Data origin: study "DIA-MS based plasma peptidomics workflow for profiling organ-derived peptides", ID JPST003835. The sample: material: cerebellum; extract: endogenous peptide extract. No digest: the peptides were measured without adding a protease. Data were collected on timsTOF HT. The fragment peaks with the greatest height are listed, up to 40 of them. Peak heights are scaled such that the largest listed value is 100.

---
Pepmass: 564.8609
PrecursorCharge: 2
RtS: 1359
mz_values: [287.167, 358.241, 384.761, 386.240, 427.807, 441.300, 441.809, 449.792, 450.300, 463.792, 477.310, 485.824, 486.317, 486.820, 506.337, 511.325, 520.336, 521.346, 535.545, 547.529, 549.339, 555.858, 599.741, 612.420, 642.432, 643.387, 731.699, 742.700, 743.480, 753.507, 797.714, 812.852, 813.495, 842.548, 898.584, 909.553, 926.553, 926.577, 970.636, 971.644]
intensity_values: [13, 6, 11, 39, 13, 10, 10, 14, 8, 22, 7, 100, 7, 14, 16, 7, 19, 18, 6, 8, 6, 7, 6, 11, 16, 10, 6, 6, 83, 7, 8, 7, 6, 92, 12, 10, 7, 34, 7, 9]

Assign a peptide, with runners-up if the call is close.
  SAKVTRLGLLA: 99%

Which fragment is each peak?
485.824 is y9++; 842.548 is y8; 743.480 is y7; 386.240 is b4; 926.577 is b9; 463.792 is b9++; 520.336 is b10++; 521.346 is y10++; 642.432 is y6; 898.584 is a9; 643.387 is b6; 909.553 is b9-NH3; 971.644 is y9 iso1; 970.636 is y9; 555.858 is parent-H2O++; 511.325 is b10-H2O++; 477.310 is y9-NH3++; 813.495 is b8

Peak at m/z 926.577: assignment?
For m/z 926.577, the assignment is b9: the first 9 residues (SAKVTRLGL), charge 1+.

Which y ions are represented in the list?
y6, y7, y8, y9 and y10.

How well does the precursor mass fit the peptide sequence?
The computed m/z is 564.8586; the error is therefore +4.1 ppm.

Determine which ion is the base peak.
The ion y9++ accounts for m/z 485.824: the last 9 residues (KVTRLGLLA), charge 2+.